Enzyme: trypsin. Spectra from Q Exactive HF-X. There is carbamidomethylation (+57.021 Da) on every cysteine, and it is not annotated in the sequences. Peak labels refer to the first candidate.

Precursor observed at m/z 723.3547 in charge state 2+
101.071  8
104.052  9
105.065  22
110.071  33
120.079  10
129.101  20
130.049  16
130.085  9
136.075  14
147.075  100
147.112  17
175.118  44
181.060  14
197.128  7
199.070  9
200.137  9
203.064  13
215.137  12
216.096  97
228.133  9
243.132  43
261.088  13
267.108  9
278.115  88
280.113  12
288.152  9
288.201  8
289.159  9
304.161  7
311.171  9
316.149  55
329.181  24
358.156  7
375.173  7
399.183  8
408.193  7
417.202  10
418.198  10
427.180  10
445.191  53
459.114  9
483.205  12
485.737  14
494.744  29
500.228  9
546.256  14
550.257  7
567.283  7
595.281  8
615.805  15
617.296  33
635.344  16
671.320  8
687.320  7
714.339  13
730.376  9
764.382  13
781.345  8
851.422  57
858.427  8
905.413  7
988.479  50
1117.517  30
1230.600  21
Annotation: 175.12 is y1 | 304.16 is y2 | 635.34 is y5 | 764.38 is y6 | 851.42 is y7 | 988.48 is y8 | 494.74 is y8^2 | 1117.52 is y9 | 1230.60 is y10 | 615.81 is y10^2 | 216.10 is b2 | 329.18 is b3 | 595.28 is b5 | 485.74 is y8-18^2 | 550.26 is y9-18^2 | 671.32 is y11-17^2 | 199.07 is b2-17 | 311.17 is b3-18 | 567.28 is a5 | 714.34 is p-18^2 | 215.14 is internal-LE-28 | 243.13 is internal-LE | 267.11 is internal-EH | 101.07 is immonium Q | 110.07 is immonium H | 120.08 is immonium F
ID: SQLEHSEAFIER
Reliability: secure
Lower-ranked matches: none in contention
PTMs: none
Molecular formula: C62H96N18O22
Error: +0.1 ppm
Intensity explained: 47%
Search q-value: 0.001
Specificity: one end was not made by the enzyme
Order not shown by the fragments: S1-Q2, A8-I10